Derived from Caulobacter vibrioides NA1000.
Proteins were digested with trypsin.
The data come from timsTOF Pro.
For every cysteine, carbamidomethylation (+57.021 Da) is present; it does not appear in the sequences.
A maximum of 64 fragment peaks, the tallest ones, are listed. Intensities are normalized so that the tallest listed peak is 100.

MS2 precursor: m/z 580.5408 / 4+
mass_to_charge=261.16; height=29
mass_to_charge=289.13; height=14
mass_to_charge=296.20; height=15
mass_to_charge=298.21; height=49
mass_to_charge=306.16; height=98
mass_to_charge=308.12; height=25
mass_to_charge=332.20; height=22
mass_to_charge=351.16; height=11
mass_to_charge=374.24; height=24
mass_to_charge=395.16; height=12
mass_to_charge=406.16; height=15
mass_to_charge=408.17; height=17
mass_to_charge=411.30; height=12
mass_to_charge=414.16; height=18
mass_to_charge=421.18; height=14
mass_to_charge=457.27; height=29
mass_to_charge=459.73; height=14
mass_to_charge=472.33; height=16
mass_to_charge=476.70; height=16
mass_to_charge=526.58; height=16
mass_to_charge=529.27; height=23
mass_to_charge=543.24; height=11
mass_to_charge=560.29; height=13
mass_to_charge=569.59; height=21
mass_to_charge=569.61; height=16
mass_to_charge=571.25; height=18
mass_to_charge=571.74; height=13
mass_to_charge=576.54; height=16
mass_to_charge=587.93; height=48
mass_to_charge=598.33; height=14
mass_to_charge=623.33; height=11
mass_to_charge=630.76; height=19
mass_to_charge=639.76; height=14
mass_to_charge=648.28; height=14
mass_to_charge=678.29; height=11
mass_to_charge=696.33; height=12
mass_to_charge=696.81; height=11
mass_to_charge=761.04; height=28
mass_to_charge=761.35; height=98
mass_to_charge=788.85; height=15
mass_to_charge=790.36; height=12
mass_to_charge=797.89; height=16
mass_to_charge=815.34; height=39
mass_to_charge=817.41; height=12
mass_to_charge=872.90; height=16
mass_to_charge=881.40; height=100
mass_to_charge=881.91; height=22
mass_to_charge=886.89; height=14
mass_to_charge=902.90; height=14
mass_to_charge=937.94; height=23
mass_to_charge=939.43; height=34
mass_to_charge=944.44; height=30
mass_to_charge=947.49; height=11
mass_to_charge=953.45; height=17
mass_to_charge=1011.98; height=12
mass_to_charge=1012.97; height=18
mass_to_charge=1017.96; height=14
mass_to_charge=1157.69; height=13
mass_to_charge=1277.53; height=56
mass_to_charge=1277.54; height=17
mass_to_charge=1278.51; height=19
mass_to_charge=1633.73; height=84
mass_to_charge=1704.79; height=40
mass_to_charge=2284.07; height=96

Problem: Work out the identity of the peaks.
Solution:
y(2) +MR 306.16
y(3) +D 421.18
y(5) +EQ 678.29
y(6) +H 815.34
y(6)++ 408.17
y(7)++ +H 476.70
y(10) +HGM 1277.53
y(13)++ +SVI 788.85
y(14) +G 1633.73
y(15) +A 1704.79
y(16)++ +G 881.40
y(16)+++ 587.93
y(17)++ +L 937.94
b(3) +ALL 298.21
y(2)-NH3 289.13
y(10)-NH3++ 630.76
y(16)-NH3++ 872.90
int(LF) 261.16
int(LLF) 374.24
int(MHH) 406.16

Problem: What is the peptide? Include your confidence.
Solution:
  ALLFLGAGSVIHGMHHEQDMR 99%